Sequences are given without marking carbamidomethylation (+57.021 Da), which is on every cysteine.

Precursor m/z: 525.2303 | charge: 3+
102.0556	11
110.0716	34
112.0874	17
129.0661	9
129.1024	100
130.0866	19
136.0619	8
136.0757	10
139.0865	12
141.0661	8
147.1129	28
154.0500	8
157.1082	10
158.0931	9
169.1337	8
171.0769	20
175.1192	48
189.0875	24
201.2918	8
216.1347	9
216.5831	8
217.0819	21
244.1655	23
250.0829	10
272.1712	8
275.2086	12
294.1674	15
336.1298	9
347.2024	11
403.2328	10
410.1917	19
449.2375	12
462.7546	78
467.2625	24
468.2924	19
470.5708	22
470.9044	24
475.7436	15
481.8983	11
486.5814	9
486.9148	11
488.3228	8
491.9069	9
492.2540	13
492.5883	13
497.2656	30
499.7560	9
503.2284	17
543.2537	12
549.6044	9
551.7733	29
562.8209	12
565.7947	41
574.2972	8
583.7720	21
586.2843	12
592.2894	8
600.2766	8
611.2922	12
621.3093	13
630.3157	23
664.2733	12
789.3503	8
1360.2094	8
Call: SEEHS(ph)PPRGINDR (very strong)
Formula: C60H97N22O26P
Calculated monoisotopic mass: 1572.6682 Da
Taxon: Homo sapiens
Neutral mass: 1572.669 Da
Explained peaks: 102.0556 (imm(E)), 110.0716 (imm(H)), 112.0874 (imm(R-NH3)), 157.1082 (y1-H2O), 158.0931 (y1-NH3), 175.1192 (y1), 189.0875 (a2), 217.0819 (b2), 410.1917 (y10+++), 462.7546 (y8++), 492.5883 (p-H3PO4+++), 497.2656 (y9-H3PO4++), 565.7947 (y10-H3PO4++), 574.2972 (y5), 630.3157 (y11-H3PO4++)

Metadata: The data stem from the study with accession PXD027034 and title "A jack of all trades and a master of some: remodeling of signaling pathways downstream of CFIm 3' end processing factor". In terms of species, the sample is from Homo sapiens. Experimental condition: material: cultured cells (cell line). What were the spectra measured on? Q Exactive HF.